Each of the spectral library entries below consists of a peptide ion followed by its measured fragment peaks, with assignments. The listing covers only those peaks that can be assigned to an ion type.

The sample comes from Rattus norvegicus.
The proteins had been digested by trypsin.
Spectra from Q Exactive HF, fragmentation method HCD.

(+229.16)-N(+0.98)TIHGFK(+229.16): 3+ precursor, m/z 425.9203
	110.072:100 imm(H)
	120.081:20 imm(F)
	195.088:4 int(HG)
	230.170:98 tag ion
	345.197:15 b1
	348.697:12 b4^2+
	359.214:21 y4^2+
	376.276:69 y1
	377.208:8 b5^2+
	446.244:29 b2
	523.345:15 y2
	531.334:17 a3
	541.320:4 b3-H2O
	559.329:47 b3
	580.366:54 y3
	717.424:4 y4
Estimated probability: 99%

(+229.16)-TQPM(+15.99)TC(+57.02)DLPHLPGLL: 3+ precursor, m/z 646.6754
	101.071:12 imm(Q)
	110.072:15 imm(H)
	132.102:52 y1
	230.170:41 tag ion
	268.166:11 int(LPG)
	331.218:12 b1
	348.205:14 int(LPH)
	399.260:17 y4
	459.278:100 b2
	704.831:9 b10-H2O^2+
	713.838:34 b10^2+
	746.461:15 y7
	770.383:13 b11^2+
	847.417:19 b13^2+
	1079.473:25 b7
	1192.563:28 b8
Estimated probability: 98%

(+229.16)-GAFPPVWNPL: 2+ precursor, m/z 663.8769
	120.081:26 imm(F)
	159.092:40 imm(W)
	211.144:4 y2-H2O
	229.155:100 y2
	358.229:8 b2
	477.308:6 a3
	505.298:59 b3
	594.303:10 int(PPVWN)
	602.346:12 b4
	770.482:15 a6
	798.473:41 b6
	956.551:5 a7
	984.554:6 b7
	1098.590:13 b8
Estimated probability: 99%